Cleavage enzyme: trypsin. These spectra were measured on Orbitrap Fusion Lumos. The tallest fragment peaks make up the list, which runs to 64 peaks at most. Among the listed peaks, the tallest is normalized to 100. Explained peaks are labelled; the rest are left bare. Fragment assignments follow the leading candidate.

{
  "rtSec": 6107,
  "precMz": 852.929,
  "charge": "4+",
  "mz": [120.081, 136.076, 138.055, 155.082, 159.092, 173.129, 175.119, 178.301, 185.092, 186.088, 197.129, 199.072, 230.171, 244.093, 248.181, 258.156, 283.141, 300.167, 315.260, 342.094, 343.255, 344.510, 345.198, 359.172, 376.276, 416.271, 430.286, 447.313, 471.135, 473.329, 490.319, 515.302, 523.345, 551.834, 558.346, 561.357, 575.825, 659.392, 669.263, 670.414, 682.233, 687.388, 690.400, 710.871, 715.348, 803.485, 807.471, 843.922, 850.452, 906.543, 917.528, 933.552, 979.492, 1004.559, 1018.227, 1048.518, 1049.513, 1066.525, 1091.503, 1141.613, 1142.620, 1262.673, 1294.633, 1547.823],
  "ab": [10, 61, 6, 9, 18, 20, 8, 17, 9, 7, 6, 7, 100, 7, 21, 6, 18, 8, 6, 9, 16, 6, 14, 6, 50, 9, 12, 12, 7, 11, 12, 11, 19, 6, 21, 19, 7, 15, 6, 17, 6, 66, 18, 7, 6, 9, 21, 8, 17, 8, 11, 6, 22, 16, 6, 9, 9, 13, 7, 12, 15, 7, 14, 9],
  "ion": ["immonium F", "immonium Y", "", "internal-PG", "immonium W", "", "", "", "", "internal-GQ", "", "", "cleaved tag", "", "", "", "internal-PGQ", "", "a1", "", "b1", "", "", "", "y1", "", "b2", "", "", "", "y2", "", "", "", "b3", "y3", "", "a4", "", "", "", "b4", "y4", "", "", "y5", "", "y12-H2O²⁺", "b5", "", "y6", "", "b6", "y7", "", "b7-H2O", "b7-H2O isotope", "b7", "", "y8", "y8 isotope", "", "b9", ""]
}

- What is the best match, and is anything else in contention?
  {"(+229.16)-LSQEYESIDPGQQFTWEHSNLEANK(+229.16)": "99%"}

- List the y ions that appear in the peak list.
  y1, y2, y3, y4, y5, y6, y7 and y8.

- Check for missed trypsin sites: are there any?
  Missed sites: 0.

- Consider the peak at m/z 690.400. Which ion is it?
  The ion at m/z 690.400 is y4, corresponding to the last 4 residues (EANK), charge 1+.

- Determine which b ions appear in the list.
  b1, b2, b3, b4, b5, b6, b7 and b9.